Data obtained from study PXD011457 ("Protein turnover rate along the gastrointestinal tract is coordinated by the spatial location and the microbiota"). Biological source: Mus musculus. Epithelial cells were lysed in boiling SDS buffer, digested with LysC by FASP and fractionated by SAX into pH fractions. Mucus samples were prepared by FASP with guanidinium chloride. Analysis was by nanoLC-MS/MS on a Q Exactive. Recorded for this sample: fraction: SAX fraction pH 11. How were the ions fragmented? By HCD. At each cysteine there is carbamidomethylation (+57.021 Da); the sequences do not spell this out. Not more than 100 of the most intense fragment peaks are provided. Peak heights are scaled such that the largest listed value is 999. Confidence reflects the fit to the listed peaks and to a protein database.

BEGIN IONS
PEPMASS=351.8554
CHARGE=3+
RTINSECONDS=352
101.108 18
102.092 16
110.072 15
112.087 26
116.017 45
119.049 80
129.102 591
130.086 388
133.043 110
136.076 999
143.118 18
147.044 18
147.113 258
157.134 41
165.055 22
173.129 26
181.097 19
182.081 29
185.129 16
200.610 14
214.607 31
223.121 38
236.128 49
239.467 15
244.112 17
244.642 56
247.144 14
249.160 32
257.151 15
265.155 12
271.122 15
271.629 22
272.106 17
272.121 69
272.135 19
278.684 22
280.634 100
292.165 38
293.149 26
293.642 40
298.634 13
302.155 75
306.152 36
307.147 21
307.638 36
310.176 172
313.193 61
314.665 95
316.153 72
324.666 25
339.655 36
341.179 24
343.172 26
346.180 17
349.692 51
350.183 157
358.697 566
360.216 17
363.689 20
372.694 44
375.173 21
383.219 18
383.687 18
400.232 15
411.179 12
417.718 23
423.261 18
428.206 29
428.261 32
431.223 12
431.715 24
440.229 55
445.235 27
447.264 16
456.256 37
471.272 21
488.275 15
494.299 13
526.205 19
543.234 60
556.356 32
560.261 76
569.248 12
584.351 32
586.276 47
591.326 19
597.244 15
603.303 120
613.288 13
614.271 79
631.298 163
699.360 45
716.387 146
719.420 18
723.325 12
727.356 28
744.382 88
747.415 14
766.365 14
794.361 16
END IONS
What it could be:
1. CKRDAIYK [99%]
Mods: only the fixed ones; Calculated monoisotopic mass: 1052.5437 Da; Intensity explained: 65%; Observed mass: 1052.544 Da; Order not fixed by the main ion series: none
Assignments:
136.076	imm Y
129.102	y1-H2O
130.086	y1-NH3
147.113	y1
310.176	y2
631.298	b5
716.387	a6
603.303	a5
133.043	a1
280.634	b4²⁺
744.382	b6
614.271	b5-NH3
560.261	b4
316.153	b5²⁺
272.121	b4-NH3²⁺
543.234	b4-NH3
372.694	b6²⁺
157.134	int AI-CO
223.121	b3²⁺
292.165	y2-H2O
456.256	int RDAI
307.638	b5-NH3²⁺
214.607	b3-NH3²⁺
428.206	b3-NH3
727.356	b6-NH3
445.235	b3
112.087	imm R-NH3
343.172	int RDA
293.149	y2-NH3
271.629	b4-H2O²⁺
307.147	b5-H2O²⁺
363.689	b6-H2O²⁺
272.135	int RD
423.261	y3
101.108	imm K
383.219	y6²⁺
346.180	precursor-NH3³⁺
272.106	b2-NH3
185.129	int AI
447.264	y7²⁺
271.122	b2-H2O
400.232	int KRD
747.415	y6-H2O
494.299	y4
613.288	b5-H2O